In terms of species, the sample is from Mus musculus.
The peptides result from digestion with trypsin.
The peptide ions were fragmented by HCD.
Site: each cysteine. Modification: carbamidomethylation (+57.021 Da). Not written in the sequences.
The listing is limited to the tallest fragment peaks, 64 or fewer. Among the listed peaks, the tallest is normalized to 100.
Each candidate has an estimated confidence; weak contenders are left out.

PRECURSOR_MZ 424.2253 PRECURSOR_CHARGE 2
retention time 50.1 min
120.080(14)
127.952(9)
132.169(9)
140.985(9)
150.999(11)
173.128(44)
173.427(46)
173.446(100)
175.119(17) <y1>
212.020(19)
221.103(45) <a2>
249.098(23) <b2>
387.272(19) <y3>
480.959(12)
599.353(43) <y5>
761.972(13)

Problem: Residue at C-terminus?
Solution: Arginine, R.

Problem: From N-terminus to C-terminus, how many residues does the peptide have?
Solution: 7 residues.

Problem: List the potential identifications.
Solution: [Gln->pyro-Glu]-QHPDLVR 90%

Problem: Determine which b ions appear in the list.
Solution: b2.

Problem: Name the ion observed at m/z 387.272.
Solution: The signal at m/z 387.272 is annotated y3: the last 3 residues (LVR), charge 1+.